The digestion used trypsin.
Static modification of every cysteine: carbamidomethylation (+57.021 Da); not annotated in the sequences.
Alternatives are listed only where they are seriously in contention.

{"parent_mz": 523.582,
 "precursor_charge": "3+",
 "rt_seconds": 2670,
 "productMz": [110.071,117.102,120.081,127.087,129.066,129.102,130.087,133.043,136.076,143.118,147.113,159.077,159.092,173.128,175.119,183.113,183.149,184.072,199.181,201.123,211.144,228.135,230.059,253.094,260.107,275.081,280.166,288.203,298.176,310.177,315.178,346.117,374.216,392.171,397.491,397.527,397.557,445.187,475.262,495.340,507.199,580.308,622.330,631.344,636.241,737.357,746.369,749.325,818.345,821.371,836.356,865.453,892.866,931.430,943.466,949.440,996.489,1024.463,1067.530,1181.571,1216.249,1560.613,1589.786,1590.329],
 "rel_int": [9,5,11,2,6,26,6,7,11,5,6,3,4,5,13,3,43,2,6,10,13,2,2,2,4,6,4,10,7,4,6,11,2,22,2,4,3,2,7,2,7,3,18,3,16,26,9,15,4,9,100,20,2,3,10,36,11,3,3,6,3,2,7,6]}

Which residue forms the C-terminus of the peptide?
Arginine, written R.

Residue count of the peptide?
The peptide is 14 residues long.

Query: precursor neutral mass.
That works out to 1567.724 Da: (m/z − 1.00728) × 3.

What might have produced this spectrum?
GAVCNAMKDFTQAR 0.99

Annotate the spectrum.
| m/z | ion |
|---|---|
| 737.357 | y6 |
| 865.453 | y7 |
| 622.330 | y5 |
| 175.119 | y1 |
| 996.489 | y8 |
| 120.081 | F immonium |
| 346.117 | int CNA |
| 475.262 | y4 |
| 133.043 | C(cam) immonium |
| 1181.571 | y10 |
| 129.066 | b2 |
| 1067.530 | y9 |
| 445.187 | int AVCN |
| 374.216 | y3 |
| 228.135 | b3 |